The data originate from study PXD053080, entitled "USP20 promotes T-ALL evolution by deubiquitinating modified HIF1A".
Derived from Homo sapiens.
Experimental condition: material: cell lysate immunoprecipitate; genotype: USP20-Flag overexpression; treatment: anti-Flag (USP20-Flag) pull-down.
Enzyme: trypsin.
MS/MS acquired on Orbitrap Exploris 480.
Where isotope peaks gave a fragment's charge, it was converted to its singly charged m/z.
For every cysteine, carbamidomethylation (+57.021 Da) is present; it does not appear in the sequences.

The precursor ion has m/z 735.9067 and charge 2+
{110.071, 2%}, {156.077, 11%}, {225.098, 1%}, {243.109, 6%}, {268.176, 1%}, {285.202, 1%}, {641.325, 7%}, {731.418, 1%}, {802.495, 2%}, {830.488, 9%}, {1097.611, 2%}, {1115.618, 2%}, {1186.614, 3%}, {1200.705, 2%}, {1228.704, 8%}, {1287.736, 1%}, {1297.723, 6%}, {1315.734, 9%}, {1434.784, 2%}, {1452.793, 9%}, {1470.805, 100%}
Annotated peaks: 156.077 = y1 | 243.109 = y2 | 641.325 = y6 | 1186.614 = y11 | 285.202 = b2 | 731.418 = b6 | 830.488 = b7 | 1115.618 = b10 | 1228.704 = b11 | 1315.734 = b12 | 225.098 = y2-H2O | 268.176 = b2-NH3 | 1097.611 = b10-H2O | 1297.723 = b12-H2O | 802.495 = a7 | 1200.705 = a11 | 1287.736 = a12 | 1470.805 = precursor | 110.071 = imm(H)
Proposed peptides: {"KRPSYVVPTSLSH": "99%"}
Calculated mass: 1469.7991 Da
Precursor error: -0.1 ppm
Matched intensity: 94%
Bond coverage: 6 of 12
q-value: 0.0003
Observed mass: 1469.799 Da